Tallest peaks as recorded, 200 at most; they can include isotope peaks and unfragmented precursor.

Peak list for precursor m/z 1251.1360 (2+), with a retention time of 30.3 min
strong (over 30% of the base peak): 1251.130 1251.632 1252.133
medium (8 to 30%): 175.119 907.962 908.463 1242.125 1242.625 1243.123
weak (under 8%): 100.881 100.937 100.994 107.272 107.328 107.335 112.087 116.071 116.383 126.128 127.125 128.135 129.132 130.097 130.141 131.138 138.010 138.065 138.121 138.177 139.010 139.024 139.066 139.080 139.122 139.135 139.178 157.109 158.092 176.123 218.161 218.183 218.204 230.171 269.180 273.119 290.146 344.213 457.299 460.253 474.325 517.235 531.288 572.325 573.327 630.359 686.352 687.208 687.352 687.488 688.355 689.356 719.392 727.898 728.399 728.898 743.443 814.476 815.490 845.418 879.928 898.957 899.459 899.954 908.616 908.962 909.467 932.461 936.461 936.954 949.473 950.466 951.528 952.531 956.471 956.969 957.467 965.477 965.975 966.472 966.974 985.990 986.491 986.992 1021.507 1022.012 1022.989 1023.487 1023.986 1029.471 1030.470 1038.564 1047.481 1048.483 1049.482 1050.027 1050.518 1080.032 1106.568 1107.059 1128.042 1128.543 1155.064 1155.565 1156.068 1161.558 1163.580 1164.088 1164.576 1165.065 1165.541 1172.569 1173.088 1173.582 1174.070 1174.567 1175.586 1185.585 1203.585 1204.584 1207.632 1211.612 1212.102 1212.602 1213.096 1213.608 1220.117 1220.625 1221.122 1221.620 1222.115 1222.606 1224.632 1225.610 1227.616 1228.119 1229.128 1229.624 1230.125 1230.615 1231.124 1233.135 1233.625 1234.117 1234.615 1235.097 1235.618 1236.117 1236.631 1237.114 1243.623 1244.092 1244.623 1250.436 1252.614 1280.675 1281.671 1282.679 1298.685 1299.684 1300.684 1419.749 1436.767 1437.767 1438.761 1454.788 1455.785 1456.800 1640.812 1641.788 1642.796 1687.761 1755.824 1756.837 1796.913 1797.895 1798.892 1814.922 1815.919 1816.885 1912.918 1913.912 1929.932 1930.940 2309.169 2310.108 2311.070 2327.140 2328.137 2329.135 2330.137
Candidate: [TMT6plex]-NIDDGTSDRPYSHALVAGIDR
ID confidence: 0.99
Modifications: a TMT 6/10/11-plex tag on the N-terminus
Molecular formula: C103[13C]4H170N31[15N]O37
Calculated mass: 2500.2509 Da
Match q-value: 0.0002
Peak identities: 112.087 Imm-R-NH3; 126.128 reporter; 127.125 reporter; 128.135 reporter; 129.132 reporter; 130.141 reporter; 131.138 reporter; 157.109 y1-H2O; 158.092 y1-NH3; 175.119 y1; 176.123 y1 iso1; 230.171 intact tag; 273.119 y2-NH3; 290.146 y2; 344.213 b1; 457.299 b2; 460.253 y4; 531.288 y5; 572.325 b3; 573.327 b3 iso1; 630.359 y6; 687.352 b4; 688.355 b4 iso1; 689.356 b4 iso2; 719.392 y13-NH3++; 727.898 y13++; 728.399 y13++ iso1; 728.898 y13++ iso2; 743.443 y7; 814.476 y8; 845.418 b6; 879.928 b14++; 898.957 y17-H2O++; 899.459 y17-H2O++ iso1; 899.954 y17-H2O++ iso2; 907.962 y17++; 908.463 y17++ iso1; 908.962 y17++ iso2; 909.467 y17++ iso3; 932.461 b7; 936.461 b15++; 951.528 y9; 952.531 y9 iso1; 956.471 y18-H2O++; 956.969 y18-NH3++; 957.467 y18-NH3++ iso1; 965.477 y18++; 965.975 y18++ iso1; 966.472 y18++ iso2; 966.974 y18++ iso3; 985.990 b16++; 986.491 b16++ iso1; 986.992 b16++ iso2; 1021.507 b17++; 1022.012 b17++ iso1; 1022.989 y19++; 1023.487 y19++ iso1; 1023.986 y19++ iso2; 1029.471 b8-H2O; 1030.470 b8-H2O iso1; 1038.564 y10; 1047.481 b8; 1048.483 b8 iso1; 1049.482 b8 iso2; 1050.027 b18++; 1106.568 b19++; 1155.064 b20-H2O++; 1155.565 b20-H2O++ iso1; 1156.068 b20-H2O++ iso2; 1164.088 b20++; 1175.586 a9; 1185.585 b9-H2O; 1203.585 b9; 1204.584 b9 iso1; 1242.125 p-H2O++; 1242.625 p-NH3++; 1243.123 p-NH3++ iso1; 1243.623 p-NH3++ iso2; 1251.130 p++; 1251.632 p++ iso1; 1252.133 p++ iso2; 1280.675 y12-H2O; 1281.671 y12-H2O iso1; 1282.679 y12-H2O iso2; 1298.685 y12; 1299.684 y12 iso1; 1300.684 y12 iso2; 1436.767 y13-H2O; 1437.767 y13-NH3; 1438.761 y13-NH3 iso1; 1454.788 y13; 1455.785 y13 iso1; 1456.800 y13 iso2; 1796.913 y17-H2O; 1797.895 y17-NH3; 1798.892 y17-NH3 iso1; 1814.922 y17; 1815.919 y17 iso1; 1912.918 y18-NH3; 1913.912 y18-NH3 iso1; 1929.932 y18; 1930.940 y18 iso1; 2309.169 b20-H2O; 2310.108 b20-NH3; 2327.140 b20; 2328.137 b20 iso1; 2329.135 b20 iso2; 2330.137 b20 iso3

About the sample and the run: Taxon: Rattus norvegicus. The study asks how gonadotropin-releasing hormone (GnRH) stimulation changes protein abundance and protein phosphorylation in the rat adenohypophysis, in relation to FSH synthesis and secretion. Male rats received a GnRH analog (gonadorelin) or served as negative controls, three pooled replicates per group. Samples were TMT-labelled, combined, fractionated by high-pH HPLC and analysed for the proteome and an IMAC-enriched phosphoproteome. The sample: material: adenohypophysis; multiplexed conditions: negative control and GnRH (gonadorelin) treated. The digestion used trypsin. The spectra come from Q Exactive HF, and fragmentation was by HCD.